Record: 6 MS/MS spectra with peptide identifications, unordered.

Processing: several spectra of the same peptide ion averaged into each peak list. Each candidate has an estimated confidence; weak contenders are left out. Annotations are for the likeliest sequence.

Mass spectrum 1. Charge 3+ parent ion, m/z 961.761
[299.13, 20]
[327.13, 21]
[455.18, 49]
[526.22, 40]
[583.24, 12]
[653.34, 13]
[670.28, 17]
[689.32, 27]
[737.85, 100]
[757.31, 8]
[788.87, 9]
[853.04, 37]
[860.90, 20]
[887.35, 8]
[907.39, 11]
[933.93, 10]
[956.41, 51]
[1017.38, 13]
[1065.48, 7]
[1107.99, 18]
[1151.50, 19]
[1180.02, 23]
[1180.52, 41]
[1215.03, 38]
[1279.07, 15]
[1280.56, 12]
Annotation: 737.85 (y13++) | 455.18 (b3) | 526.22 (b4) | 1215.03 (y23++) | 853.04 (y24+++) | 689.32 (y12++) | 327.13 (b2) | 299.13 (a2) | 670.28 (b6) | 1279.07 (y24++) | 653.34 (y5) | 1017.38 (b9) | 583.24 (b5) | 907.39 (y25+++) | 933.93 (y17++) | 757.31 (b7)
Leading candidate: YYQAGSSEMFGSTPPPQGEDTPFHPR [probable, 90%]
Elemental formula: C128H179N33O42S; Calculated monoisotopic mass: 2882.2606 Da; Bonds covered: 11 of 25; Stretches of unproven order: E8-M9, F10-T13, P15-T21, P22-R26

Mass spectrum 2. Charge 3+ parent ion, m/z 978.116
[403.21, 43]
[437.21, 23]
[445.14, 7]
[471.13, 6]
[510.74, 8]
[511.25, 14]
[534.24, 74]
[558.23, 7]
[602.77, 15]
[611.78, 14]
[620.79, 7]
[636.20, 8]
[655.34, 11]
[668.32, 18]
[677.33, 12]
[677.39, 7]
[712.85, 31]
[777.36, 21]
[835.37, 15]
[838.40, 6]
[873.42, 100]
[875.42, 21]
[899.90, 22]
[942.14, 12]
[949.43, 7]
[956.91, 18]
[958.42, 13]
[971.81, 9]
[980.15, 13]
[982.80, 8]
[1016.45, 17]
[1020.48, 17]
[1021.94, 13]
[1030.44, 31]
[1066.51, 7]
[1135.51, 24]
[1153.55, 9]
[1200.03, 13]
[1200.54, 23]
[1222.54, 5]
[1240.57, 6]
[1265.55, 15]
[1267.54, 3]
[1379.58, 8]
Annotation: 873.42 (y7) | 534.24 (y4) | 403.21 (y3) | 712.85 (b14++) | 1030.44 (b19++) | 1135.51 (y9) | 437.21 (y7++) | 1200.54 (b22++ M+1) | 777.36 (b15++) | 668.32 (b13-H2O++) | 956.91 (b18++) | 1020.48 (y8) | 1265.55 (b23++) | 611.78 (b12-H2O++) | 1021.94 (b19-NH3++) | 1200.03 (b22++) | 677.33 (b13++) | 1153.55 (b11) | 1379.58 (y11) | 510.74 (y8++) | 620.79 (b12++) | 445.14 (internal AEDE) | 1066.51 (b10) | 1240.57 (b12) | 838.40 (b8) | 1222.54 (b12-H2O)
Leading candidate: VSQLHDSADLSSLAEDEDFPEIMPMR [probable, 90%]
Elemental formula: C124H194N32O46S2; Calculated monoisotopic mass: 2931.3266 Da; Bonds covered: 12 of 25; Stretches of unproven order: V1-A8, D9-L10, D16-E17, P20-I22, P24-R26

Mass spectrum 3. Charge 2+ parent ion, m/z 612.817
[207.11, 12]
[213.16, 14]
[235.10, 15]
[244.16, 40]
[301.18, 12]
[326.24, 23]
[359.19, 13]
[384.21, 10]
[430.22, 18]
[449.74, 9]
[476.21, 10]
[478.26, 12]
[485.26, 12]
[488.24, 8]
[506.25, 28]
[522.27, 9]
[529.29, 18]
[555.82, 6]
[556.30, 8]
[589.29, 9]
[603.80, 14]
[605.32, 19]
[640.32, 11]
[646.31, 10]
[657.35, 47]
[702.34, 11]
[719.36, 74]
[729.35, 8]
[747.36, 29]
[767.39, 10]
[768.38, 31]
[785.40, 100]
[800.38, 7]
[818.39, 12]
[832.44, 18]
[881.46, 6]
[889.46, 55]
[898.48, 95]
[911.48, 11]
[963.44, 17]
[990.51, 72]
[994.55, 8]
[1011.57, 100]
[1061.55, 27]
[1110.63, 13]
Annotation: 719.36 (b7) | 990.51 (y9) | 889.46 (y8) | 244.16 (y2) | 506.25 (b5) | 1061.55 (y10) | 605.32 (y5) | 832.44 (y7) | 963.44 (b9-H2O) | 235.10 (b2) | 603.80 (prec-H2O++) | 359.19 (y3) | 207.11 (a2) | 478.26 (a5) | 702.34 (b7-NH3) | 476.21 (internal NVFD) | 384.21 (internal GINV) | 522.27 (y10-H2O++) | 488.24 (b5-H2O)
Leading candidate: YATGINVFDPK [secure, 99%]
Elemental formula: C57H85N13O17; Calculated monoisotopic mass: 1223.6186 Da; Bonds covered: 9 of 10; Stretches of unproven order: P10-K11

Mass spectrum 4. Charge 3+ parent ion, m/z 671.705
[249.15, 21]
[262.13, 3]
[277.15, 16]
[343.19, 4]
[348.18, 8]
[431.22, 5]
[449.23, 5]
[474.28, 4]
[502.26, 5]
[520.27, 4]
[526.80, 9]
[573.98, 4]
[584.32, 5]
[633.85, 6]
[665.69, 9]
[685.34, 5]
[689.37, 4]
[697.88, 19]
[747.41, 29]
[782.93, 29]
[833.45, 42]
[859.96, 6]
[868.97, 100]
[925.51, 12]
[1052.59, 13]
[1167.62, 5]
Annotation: 868.97 (y16++) | 833.45 (y15++) | 782.93 (y14++) | 249.15 (a2) | 697.88 (y12++) | 277.15 (b2) | 1052.59 (y9) | 925.51 (y17++) | 526.80 (y9++) | 665.69 (prec-H2O+++) | 348.18 (b3) | 859.96 (y16-H2O++) | 633.85 (y11++) | 1167.62 (y10) | 502.26 (b5-H2O) | 449.23 (b4) | 584.32 (y10++) | 431.22 (b4-H2O) | 689.37 (y12-NH3++) | 474.28 (y4) | 520.27 (b5) | 343.19 (y3-H2O) | 262.13 (y2)
Leading candidate: YLATAVQVDPERPVLVDK [secure, 99%]
Elemental formula: C91H149N23O28; Calculated monoisotopic mass: 2012.0942 Da; Bonds covered: 11 of 17; Stretches of unproven order: P10-V14, L15-V16, D17-K18

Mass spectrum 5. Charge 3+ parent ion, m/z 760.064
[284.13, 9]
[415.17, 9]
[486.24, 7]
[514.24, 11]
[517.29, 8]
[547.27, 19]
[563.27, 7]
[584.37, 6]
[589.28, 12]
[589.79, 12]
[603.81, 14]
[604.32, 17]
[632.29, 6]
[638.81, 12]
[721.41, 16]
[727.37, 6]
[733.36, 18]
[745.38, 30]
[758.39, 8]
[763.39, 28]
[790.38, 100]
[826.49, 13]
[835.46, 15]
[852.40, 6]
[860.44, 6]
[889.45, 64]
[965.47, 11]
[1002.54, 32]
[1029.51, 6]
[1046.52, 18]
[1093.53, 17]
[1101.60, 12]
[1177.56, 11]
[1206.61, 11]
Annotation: 790.38 (y7) | 889.45 (y8) | 1002.54 (y9) | 745.38 (b7-H2O) | 763.39 (b7) | 733.36 (y6) | 1046.52 (b9) | 604.32 (y5) | 1101.60 (y10) | 514.24 (internal PWMV) | 1177.56 (b10) | 284.13 (internal PW) | 415.17 (internal PWM) | 758.39 (y13++) | 517.29 (y4) | 563.27 (b5) | 860.44 (b8) | 632.29 (b6-H2O)
Leading candidate: YALQSSIPWMVLVGESELQK [secure, 99%]
Elemental formula: C104H164N24O31S; Calculated monoisotopic mass: 2277.1715 Da; Bonds covered: 11 of 19; Stretches of unproven order: Y1-S5, S6-I7, E17-K20

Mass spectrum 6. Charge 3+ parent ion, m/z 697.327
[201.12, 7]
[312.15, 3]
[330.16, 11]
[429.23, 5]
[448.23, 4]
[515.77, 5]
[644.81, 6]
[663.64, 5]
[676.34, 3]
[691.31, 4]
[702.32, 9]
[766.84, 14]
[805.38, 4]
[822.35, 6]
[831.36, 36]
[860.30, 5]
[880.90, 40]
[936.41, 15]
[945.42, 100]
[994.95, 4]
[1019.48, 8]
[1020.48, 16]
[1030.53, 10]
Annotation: 945.42 (y16++) | 880.90 (y15++) | 831.36 (y14++) | 936.41 (y16-H2O++) | 766.84 (y13++) | 330.16 (b3) | 1030.53 (y9) | 702.32 (y12++) | 201.12 (b2) | 822.35 (y14-H2O++) | 644.81 (y11++) | 515.77 (y9++) | 429.23 (b4) | 663.64 (y17+++) | 691.31 (prec-H2O+++) | 448.23 (y4) | 994.95 (y17++) | 805.38 (y7) | 676.34 (y6) | 312.15 (b3-H2O)
Leading candidate: TVEVEEDEEPKEVEEATK [secure, 99%]
Elemental formula: C87H140N20O39; Calculated monoisotopic mass: 2088.9587 Da; Bonds covered: 11 of 17; Stretches of unproven order: P10-K11, V13-E14, E15-K18

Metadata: Organism(s): Zea mays. The method of fragmentation was CID.